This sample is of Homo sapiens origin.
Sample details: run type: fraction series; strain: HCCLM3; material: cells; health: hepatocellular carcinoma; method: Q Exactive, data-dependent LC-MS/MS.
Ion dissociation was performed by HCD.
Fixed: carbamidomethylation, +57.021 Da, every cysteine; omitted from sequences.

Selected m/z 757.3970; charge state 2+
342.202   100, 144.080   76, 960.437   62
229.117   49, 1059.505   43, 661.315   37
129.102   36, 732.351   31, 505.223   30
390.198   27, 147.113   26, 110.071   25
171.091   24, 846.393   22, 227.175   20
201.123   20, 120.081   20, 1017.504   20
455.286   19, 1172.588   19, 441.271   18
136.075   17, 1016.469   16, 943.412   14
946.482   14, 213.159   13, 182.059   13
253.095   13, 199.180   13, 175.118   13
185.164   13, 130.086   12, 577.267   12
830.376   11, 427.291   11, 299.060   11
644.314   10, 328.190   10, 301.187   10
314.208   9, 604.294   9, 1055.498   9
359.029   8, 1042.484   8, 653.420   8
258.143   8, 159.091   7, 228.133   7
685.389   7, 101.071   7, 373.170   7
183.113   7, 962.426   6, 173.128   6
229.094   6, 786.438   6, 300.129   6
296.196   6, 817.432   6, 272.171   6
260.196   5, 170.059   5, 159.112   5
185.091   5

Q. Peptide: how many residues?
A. Number of residues: 14.

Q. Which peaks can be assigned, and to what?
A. 342.202: b3, 960.437: y9, 229.117: b2, 1059.505: y10, 661.315: y6, 129.102: y1-H2O, 732.351: y7, 505.223: y4, 390.198: y3, 147.113: y1, 846.393: y8, 227.175: int(IL), 201.123: a2, 455.286: b4, 1172.588: y11, 441.271: int(DILV), 943.412: y9-NH3, 213.159: int(LV), 199.180: int(IL-CO), 185.164: int(LV-CO), 130.086: y1-NH3, 427.291: a4, 314.208: a3, 604.294: y5, 1042.484: y10-NH3, 258.143: y2-H2O, 228.133: int(AGV), 373.170: y3-NH3, 229.094: int(NN), 300.129: int(NNA)

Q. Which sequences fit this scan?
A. LDILVNNAGVN[Deamidated]NEK
Match confidence: very high, 98%

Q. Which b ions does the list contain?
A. b2, b3 and b4.